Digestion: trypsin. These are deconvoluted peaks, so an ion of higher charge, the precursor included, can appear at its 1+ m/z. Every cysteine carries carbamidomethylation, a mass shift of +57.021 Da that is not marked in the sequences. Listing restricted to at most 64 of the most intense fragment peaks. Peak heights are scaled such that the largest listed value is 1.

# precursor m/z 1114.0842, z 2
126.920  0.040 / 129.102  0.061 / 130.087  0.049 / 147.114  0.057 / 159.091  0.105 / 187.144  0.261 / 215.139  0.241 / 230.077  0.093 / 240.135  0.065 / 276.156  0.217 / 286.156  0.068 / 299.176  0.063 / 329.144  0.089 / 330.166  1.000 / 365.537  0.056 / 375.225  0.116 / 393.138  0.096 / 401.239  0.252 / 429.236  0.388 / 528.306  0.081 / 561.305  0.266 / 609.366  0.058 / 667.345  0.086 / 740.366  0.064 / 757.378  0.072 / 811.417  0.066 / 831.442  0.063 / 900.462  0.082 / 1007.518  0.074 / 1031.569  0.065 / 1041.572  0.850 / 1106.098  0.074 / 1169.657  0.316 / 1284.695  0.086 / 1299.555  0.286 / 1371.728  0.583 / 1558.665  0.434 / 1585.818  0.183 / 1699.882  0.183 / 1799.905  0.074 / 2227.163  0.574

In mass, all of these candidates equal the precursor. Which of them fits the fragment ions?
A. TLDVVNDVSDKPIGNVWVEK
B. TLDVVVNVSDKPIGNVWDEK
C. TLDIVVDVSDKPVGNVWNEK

Choice A (TLDVVNDVSDKPIGNVWVEK). The b and y ion matches total 16 for A, 7 for B and 4 for C.

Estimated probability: 0.99
Labelled peaks: [(129.102, "y1-18"), (130.087, "y1-17"), (147.114, "y1"), (159.091, "immonium W"), (187.144, "a2"), (215.139, "b2"), (230.077, "internal-ND"), (276.156, "y2"), (286.156, "internal-VW"), (329.144, "internal-VND"), (330.166, "b3"), (375.225, "y3"), (401.239, "a4"), (429.236, "b4"), (528.306, "b5"), (561.305, "y4"), (757.378, "b7"), (831.442, "y7"), (1041.572, "y9"), (1169.657, "y10"), (1284.695, "y11"), (1371.728, "y12"), (1585.818, "y14"), (1699.882, "y15"), (2227.163, "precursor")]